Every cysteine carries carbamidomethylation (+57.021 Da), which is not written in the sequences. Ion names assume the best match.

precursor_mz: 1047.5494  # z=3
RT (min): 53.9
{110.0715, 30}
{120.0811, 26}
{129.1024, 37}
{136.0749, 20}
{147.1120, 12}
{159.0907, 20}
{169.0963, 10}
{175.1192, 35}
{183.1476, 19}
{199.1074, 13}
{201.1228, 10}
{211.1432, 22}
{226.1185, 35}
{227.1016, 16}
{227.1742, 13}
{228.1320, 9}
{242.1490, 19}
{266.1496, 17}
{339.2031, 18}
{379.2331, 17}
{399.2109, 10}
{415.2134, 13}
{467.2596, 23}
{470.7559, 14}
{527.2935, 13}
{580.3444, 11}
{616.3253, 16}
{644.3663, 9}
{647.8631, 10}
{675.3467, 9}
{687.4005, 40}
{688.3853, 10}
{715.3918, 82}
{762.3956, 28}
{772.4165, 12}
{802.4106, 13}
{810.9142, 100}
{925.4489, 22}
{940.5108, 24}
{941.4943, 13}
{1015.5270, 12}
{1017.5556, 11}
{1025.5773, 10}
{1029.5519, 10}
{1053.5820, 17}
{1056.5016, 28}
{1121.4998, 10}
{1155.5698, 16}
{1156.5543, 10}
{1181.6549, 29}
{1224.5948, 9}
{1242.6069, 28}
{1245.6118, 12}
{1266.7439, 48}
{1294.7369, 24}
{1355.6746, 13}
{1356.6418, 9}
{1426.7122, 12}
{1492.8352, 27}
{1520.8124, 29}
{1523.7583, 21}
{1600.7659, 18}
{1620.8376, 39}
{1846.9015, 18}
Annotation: 110.0715 imm H, 136.0749 imm Y, 169.0963 int(PA), 175.1192 y_1, 183.1476 int(LP-28), 199.1074 int(PE-28), 201.1228 b_2, 211.1432 int(LP), 226.1185 int(PQ), 227.1016 int(PE), 242.1490 int(QL), 266.1496 int(PPA), 339.2031 int(PQL), 379.2331 int(PPAL), 399.2109 y_3, 467.2596 int(PQLQ), 470.7559 b_8^2, 527.2935 b_9^2, 580.3444 int(PQLQL), 616.3253 b_5, 647.8631 b_11^2, 675.3467 y_5, 687.4005 b_12-18^2, 715.3918 b_6, 762.3956 y_6, 802.4106 y_14-17^2, 810.9142 y_14^2, 925.4489 y_7, 940.5108 b_8, 1053.5820 b_9, 1056.5016 y_8, 1155.5698 y_9, 1181.6549 b_10, 1224.5948 y_10-18, 1242.6069 y_10, 1266.7439 a_11, 1294.7369 b_11, 1355.6746 y_11, 1426.7122 y_12, 1492.8352 a_13, 1520.8124 b_13, 1523.7583 y_13, 1620.8376 y_14, 1846.9015 y_16
Potential peptides:
* LSRQMVPQLQLPEPPALSVMYSYLHSR (0.99)
Modified residues: none | Chemical formula: C141H226N38O39S2 | Precursor mass error: -1.5 ppm | Cleavages seen: 19 of 26 | Observed mass: 3139.626 Da

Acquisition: Fragmented by HCD. The peptides are synthetic standards.